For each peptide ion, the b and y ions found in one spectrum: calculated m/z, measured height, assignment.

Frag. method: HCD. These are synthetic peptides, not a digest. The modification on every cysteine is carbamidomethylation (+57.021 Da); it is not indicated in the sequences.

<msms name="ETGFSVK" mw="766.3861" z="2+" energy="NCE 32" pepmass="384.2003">
<MZ>147.113 231.098 240.644 246.181 319.679 333.213 480.282 537.303 638.351</MZ>
<rel_int>80 2 3 32 4 94 27 100 13</rel_int>
<ion>"y1" "b2" "y4++" "y2" "y6++" "y3" "y4" "y5" "y6"</ion>
</msms>

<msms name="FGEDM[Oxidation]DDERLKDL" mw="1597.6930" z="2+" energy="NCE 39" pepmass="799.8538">
<MZ>132.102 205.097 247.129 334.140 375.224 387.229 444.743 449.167 488.308 502.256 575.774 644.409 773.452 888.479 1003.505 1111.400 1150.541 1265.568 1451.632</MZ>
<rel_int>8 100 12 18 20 2 1 13 4 2 2 22 66 30 27 2 3 2 2</rel_int>
<ion>"y1" "b2" "y2" "b3" "y3" "y6++" "y7++" "b4" "y4" "y8++" "y9++" "y5" "y6" "y7" "y8" "b9" "y9" "y10" "y12"</ion>
</msms>

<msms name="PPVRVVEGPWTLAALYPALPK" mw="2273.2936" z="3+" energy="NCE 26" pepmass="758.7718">
<MZ>147.113 244.166 294.181 324.713 357.250 389.235 401.247 417.745 428.287 436.766 450.282 466.272 525.340 528.826 549.351 559.311 579.350 609.835 648.419 666.377 672.390 688.403 701.896 720.916 737.414 749.427 777.462 793.956 801.487 834.483 872.524 875.488 924.014 931.536 943.561 959.533 1016.075 1040.601 1056.645 1089.128 1117.615 1157.693 1218.663 1331.747 1343.772 1402.784 1473.821 1497.846</MZ>
<rel_int>4 59 10 1 7 3 1 5 2 2 5 11 60 2 6 32 1 100 14 53 2 92 81 1 63 2 24 23 64 12 98 9 1 1 97 4 6 1 24 8 13 12 10 4 2 1 2 1</rel_int>
<ion>"y1" "y2" "b3" "b6++" "y3" "b7++" "y7++" "b8++" "y4" "y8++" "b4" "b9++" "y5" "y10++" "b5" "b10++" "y11++" "b11++" "b6" "b12++" "y12++" "y6" "b13++" "y13++" "b14++" "y14++" "b7" "b15++" "y7" "b8" "y8" "b16++" "b17++" "b9" "y9" "b18++" "b19++" "y19++" "y10" "y20++" "b10" "y11" "b11" "b12" "y12" "b13" "b14" "y14"</ion>
</msms>

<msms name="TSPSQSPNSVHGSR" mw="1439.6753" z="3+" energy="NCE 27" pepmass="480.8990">
<MZ>189.087 228.619 319.172 427.217 456.231 470.733 534.763 578.279 626.805 853.427 940.460</MZ>
<rel_int>37 7 11 17 23 30 12 36 100 24 13</rel_int>
<ion>"b2" "y4++" "y3" "y8++" "y4" "y9++" "y10++" "y11++" "y12++" "y8" "y9"</ion>
</msms>

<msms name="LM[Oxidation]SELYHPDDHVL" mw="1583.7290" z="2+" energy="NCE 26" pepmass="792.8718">
<MZ>231.170 261.127 348.159 368.229 477.201 483.256 598.283 662.812 677.790 695.336 727.324 736.330 753.349 832.395 890.408 995.458 1102.487 1108.542 1217.514 1237.585 1324.617 1354.573</MZ>
<rel_int>9 27 6 6 13 11 2 18 100 81 62 27 7 28 35 24 7 16 10 7 35 10</rel_int>
<ion>"y2" "b2" "b3" "y3" "b4" "y4" "y5" "y11++" "b11++" "y6" "b12++" "y12++" "b6" "y7" "b7" "y8" "b9" "y9" "b10" "y10" "y11" "b11"</ion>
</msms>

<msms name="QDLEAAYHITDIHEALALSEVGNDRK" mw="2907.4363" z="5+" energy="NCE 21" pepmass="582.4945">
<MZ>147.113 244.093 295.156 303.214 344.690 357.177 503.244 513.602 532.284 544.788 551.297 589.305 601.330 623.322 629.291 631.311 636.849 661.016 688.374 701.370 706.703</MZ>
<rel_int>5 11 3 3 13 4 5 5 5 6 100 52 5 8 18 6 10 6 8 20 12</rel_int>
<ion>"y1" "b2" "y5++" "y2" "y6++" "b3" "b13+++" "y14+++" "y4" "y10++" "y15+++" "y5" "y11++" "y17+++" "b11++" "b17+++" "y12++" "y18+++" "y6" "y13++" "y19+++"</ion>
</msms>

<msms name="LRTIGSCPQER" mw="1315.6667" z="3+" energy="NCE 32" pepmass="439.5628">
<MZ>175.119 186.124 265.140 270.192 271.176 304.162 345.155 371.240 394.708 417.182 432.220 484.324 529.273 541.346 602.299 628.378 689.304 776.336 788.408 833.357</MZ>
<rel_int>18 1 22 3 1 7 2 3 1 1 14 8 100 17 1 21 3 1 5 1</rel_int>
<ion>"y1" "b3++" "y4++" "b2" "b5++" "y2" "y5++" "b3" "b7++" "y7++" "y3" "b4" "y4" "b5" "y10++" "b6" "y5" "y6" "b7" "y7"</ion>
</msms>

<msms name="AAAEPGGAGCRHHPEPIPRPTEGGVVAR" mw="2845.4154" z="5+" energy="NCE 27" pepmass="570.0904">
<MZ>143.081 175.119 214.119 246.156 343.161 345.224 443.243 450.261 525.626 570.271 571.313 636.786 674.888 685.313 739.410 741.383 765.063 784.070 787.936 788.426 803.077 835.428 885.479</MZ>
<rel_int>100 4 48 1 22 3 1 4 26 72 10 3 59 1 2 4 2 3 40 33 10 37 2</rel_int>
<ion>"b2" "y1" "b3" "y2" "b4" "y3" "y9++" "y13+++" "y15+++" "b17+++" "y16+++" "b13++" "y13++" "b14++" "y14++" "y20+++" "y21+++" "y22+++" "y15++" "y8" "y23+++" "y24+++" "y9"</ion>
</msms>

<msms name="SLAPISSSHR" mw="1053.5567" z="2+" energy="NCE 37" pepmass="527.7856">
<MZ>175.119 201.123 272.160 287.141 312.178 343.683 369.213 392.209 399.210 427.728 486.242 573.274 686.358 783.411 854.448 967.532</MZ>
<rel_int>13 64 7 1 3 3 2 42 4 6 12 100 37 84 23 1</rel_int>
<ion>"y1" "b2" "b3" "y5++" "y2" "y6++" "b4" "y7++" "y3" "y8++" "y4" "y5" "y6" "y7" "y8" "y9"</ion>
</msms>

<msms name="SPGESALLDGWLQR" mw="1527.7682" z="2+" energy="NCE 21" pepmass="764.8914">
<MZ>175.119 185.092 242.114 303.178 371.156 416.262 458.188 529.225 602.341 642.309 644.338 659.362 672.849 721.375 755.393 774.389 870.420 887.473 927.442 1000.557 1071.595 1113.521 1158.627 1226.605 1287.669 1344.691 1354.664</MZ>
<rel_int>20 14 8 24 56 29 19 34 11 53 4 68 13 44 58 100 39 97 5 59 32 13 58 9 5 18 7</rel_int>
<ion>"y1" "b2" "b3" "y2" "b4" "y3" "b5" "b6" "y4" "b7" "y11++" "y5" "y12++" "y13++" "b8" "y6" "b9" "y7" "b10" "y8" "y9" "b11" "y10" "b12" "y11" "y12" "b13"</ion>
</msms>